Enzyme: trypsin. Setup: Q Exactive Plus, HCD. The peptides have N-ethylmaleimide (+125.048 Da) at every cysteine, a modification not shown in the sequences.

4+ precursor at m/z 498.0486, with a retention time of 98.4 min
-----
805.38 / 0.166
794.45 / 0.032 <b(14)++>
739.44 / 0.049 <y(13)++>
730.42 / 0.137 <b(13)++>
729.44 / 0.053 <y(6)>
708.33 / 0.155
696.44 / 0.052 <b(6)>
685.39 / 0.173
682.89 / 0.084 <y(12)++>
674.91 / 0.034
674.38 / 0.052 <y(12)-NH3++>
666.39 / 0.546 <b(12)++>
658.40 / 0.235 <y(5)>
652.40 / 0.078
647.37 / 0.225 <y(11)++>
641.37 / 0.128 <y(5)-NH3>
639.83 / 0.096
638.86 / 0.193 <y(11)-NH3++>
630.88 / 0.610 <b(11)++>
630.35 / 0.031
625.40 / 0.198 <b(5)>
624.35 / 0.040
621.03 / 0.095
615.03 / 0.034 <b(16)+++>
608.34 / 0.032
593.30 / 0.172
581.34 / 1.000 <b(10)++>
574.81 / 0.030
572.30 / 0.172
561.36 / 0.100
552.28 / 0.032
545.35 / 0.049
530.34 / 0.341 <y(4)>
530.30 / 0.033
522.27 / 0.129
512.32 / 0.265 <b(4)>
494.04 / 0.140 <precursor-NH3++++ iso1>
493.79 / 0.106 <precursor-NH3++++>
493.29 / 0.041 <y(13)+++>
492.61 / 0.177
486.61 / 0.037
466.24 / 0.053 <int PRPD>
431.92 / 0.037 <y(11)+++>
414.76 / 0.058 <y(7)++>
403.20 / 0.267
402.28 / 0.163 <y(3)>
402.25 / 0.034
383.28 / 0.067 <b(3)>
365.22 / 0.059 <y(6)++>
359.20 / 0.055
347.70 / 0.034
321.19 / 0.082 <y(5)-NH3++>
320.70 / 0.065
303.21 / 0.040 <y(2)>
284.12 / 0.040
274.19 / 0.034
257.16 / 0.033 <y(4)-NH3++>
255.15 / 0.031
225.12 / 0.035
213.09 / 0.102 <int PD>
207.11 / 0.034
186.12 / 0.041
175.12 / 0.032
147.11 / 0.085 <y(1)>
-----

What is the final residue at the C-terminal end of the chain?
K, lysine.

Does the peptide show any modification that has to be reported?
No, nothing to report.

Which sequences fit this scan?
- RLLELAPRPDVAQQVRK	99%

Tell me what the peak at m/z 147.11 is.
The peak at m/z 147.11 is y(1): the last residue (K), charge 1+.